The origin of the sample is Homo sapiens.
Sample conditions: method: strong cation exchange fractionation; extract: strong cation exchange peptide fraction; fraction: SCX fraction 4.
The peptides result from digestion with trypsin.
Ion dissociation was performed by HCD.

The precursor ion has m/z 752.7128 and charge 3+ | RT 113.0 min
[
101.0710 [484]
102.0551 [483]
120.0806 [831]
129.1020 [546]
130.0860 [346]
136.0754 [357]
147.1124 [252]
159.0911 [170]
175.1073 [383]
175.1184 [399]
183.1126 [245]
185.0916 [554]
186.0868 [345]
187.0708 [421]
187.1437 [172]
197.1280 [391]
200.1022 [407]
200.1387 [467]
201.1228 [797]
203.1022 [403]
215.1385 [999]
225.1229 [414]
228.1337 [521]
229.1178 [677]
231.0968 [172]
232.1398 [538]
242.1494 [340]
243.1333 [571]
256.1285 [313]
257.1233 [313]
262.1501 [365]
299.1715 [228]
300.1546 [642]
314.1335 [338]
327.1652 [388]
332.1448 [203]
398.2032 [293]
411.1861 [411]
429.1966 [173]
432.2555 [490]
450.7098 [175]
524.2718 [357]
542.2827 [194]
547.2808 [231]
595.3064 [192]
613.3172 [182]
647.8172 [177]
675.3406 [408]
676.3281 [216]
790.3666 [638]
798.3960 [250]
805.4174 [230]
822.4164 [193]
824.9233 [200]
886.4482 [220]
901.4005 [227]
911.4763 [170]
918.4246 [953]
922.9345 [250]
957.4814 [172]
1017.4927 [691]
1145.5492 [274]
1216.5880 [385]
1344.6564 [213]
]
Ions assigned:
175.1184: y1+ +R
262.1501: y2+ +S
432.2555: y4+ +GL
675.3406: y6+ +NE
790.3666: y7+ +D
918.4246: y8+ +Q
1017.4927: y9+ +V
1145.5492: y10+ +Q
1216.5880: y11+ +A
1344.6564: y12+ +Q
243.1333: b2+ +EL
429.1966: b4+ +EG
542.2827: b5+ +L
613.3172: b6+ +A
798.3960: b8+ +GQ
911.4763: b9+ +L
901.4005: y8-NH3+
450.7098: y8-H2O++
225.1229: b2-H2O+
411.1861: b4-H2O+
524.2718: b5-H2O+
595.3064: b6-H2O+
102.0551: a1+
215.1385: a2+
242.1494: internal GLA
257.1233: internal AGQ
299.1715: internal GQL
300.1546: internal LEG
101.0710: immonium Q
Candidate: ELEGLAGQLQAQVQDNEGLSR selected as M+1
Chance of being right: 0.90
Monoisotopic mass: 2254.1190 Da | Explained intensity: 48% | Bonds covered: 15 of 20 | Source protein: Golgin subfamily A member 2 (GOLGA2, Q08379) | Position in protein: 475-495 | Taxon: Homo sapiens | Observed mass: 2255.117 Da (M+1 peak)